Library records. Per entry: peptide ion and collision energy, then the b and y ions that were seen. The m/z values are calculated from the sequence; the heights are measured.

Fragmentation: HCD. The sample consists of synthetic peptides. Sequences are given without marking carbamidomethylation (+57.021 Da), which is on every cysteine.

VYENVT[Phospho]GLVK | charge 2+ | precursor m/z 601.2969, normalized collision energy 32
Mz 147.113 Int 0.880 y(1)
Mz 246.181 Int 0.200 y(2)
Mz 263.139 Int 1.000 b(2)
Mz 416.287 Int 0.530 y(4)
Mz 810.412 Int 0.510 y(7)
Mz 939.455 Int 0.770 y(8)
Mz 1102.518 Int 0.680 y(9)

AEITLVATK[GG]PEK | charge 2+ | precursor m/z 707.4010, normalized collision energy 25
Mz 147.113 Int 0.050 y(1)
Mz 201.087 Int 0.260 b(2)
Mz 373.208 Int 0.350 y(3)
Mz 415.219 Int 0.330 b(4)
Mz 500.295 Int 0.120 y(8) 2+
Mz 528.303 Int 0.220 b(5)
Mz 550.819 Int 0.060 y(9) 2+
Mz 607.361 Int 0.150 y(10) 2+
Mz 615.346 Int 0.190 y(4)
Mz 627.371 Int 0.190 b(6)
Mz 716.394 Int 0.380 y(5)
Mz 787.431 Int 0.970 y(6)
Mz 799.456 Int 0.030 b(8)
Mz 886.499 Int 1.000 y(7)
Mz 999.583 Int 0.370 y(8)
Mz 1041.594 Int 0.060 b(9)
Mz 1213.715 Int 0.070 y(10)
Mz 1267.689 Int 0.010 b(11)

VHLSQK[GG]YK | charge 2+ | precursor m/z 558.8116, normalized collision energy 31
Mz 147.113 Int 0.070 y(1)
Mz 237.135 Int 0.870 b(2)
Mz 310.176 Int 0.120 y(2)
Mz 350.219 Int 0.320 b(3)
Mz 509.277 Int 0.920 y(7) 2+
Mz 552.314 Int 0.100 y(3)
Mz 767.405 Int 0.640 y(5)
Mz 807.447 Int 0.080 b(6)
Mz 880.489 Int 1.000 y(6)

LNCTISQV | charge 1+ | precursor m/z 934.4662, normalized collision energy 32
Mz 228.134 Int 1.000 b(2)
Mz 246.145 Int 0.125 y(2)
Mz 333.177 Int 0.236 y(3)
Mz 388.165 Int 0.750 b(3)
Mz 446.261 Int 0.056 y(4)
Mz 489.213 Int 0.556 b(4)
Mz 602.297 Int 0.181 b(5)
Mz 689.329 Int 0.097 b(6)

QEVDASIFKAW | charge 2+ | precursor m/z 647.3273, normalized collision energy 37
Mz 205.097 Int 0.910 y(1)
Mz 258.108 Int 1.000 b(2)
Mz 276.134 Int 0.570 y(2)
Mz 357.177 Int 0.320 b(3)
Mz 404.229 Int 0.980 y(3)
Mz 472.204 Int 0.080 b(4)
Mz 543.241 Int 0.110 b(5)
Mz 551.298 Int 0.610 y(4)
Mz 630.273 Int 0.080 b(6)
Mz 664.382 Int 0.120 y(5)
Mz 751.414 Int 0.180 y(6)
Mz 822.451 Int 0.150 y(7)
Mz 937.478 Int 0.210 y(8)
Mz 1036.546 Int 0.140 y(9)

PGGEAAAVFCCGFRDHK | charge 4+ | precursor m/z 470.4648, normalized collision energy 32
Mz 147.113 Int 0.220 y(1)
Mz 155.081 Int 0.090 b(2)
Mz 200.103 Int 0.020 y(3) 2+
Mz 212.103 Int 0.090 b(3)
Mz 284.172 Int 0.380 y(2)
Mz 341.146 Int 0.450 b(4)
Mz 360.488 Int 0.020 y(8) 3+
Mz 380.198 Int 0.020 y(6) 2+
Mz 399.199 Int 0.020 y(3)
Mz 409.511 Int 0.060 y(9) 3+
Mz 412.183 Int 0.510 b(5)
Mz 442.534 Int 0.010 y(10) 3+
Mz 460.214 Int 0.070 y(7) 2+
Mz 483.220 Int 0.560 b(6)
Mz 540.229 Int 0.450 y(8) 2+
Mz 554.257 Int 0.630 b(7)
Mz 613.763 Int 1.000 y(9) 2+
Mz 653.325 Int 0.080 b(8)
Mz 663.298 Int 0.320 y(10) 2+
Mz 698.816 Int 0.180 y(11) 2+
Mz 702.368 Int 0.030 y(5)
Mz 759.390 Int 0.130 y(6)
Mz 919.420 Int 0.180 y(7)
Mz 1079.451 Int 0.060 y(8)
Mz 1226.519 Int 0.020 y(9)

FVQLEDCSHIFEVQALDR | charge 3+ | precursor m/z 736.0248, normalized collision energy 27
Mz 175.119 Int 0.100 y(1)
Mz 247.144 Int 0.520 b(2)
Mz 290.146 Int 0.040 y(2)
Mz 351.201 Int 0.020 y(6) 2+
Mz 375.203 Int 0.520 b(3)
Mz 403.230 Int 0.050 y(3)
Mz 474.267 Int 0.160 y(4)
Mz 488.287 Int 0.070 b(4)
Mz 558.743 Int 0.020 b(9) 2+
Mz 602.326 Int 0.180 y(5)
Mz 614.328 Int 0.040 y(10) 2+
Mz 617.329 Int 0.020 b(5)
Mz 657.844 Int 0.040 y(11) 2+
Mz 701.394 Int 0.130 y(6)
Mz 737.859 Int 0.130 y(12) 2+
Mz 753.340 Int 0.020 b(12) 2+
Mz 795.372 Int 0.310 y(13) 2+
Mz 830.437 Int 0.130 y(7)
Mz 859.894 Int 0.630 y(14) 2+
Mz 916.436 Int 1.000 y(15) 2+
Mz 977.505 Int 0.320 y(8)
Mz 980.465 Int 0.770 y(16) 2+
Mz 1029.999 Int 0.080 y(17) 2+
Mz 1090.589 Int 0.100 y(9)
Mz 1227.648 Int 0.030 y(10)
Mz 1314.680 Int 0.020 y(11)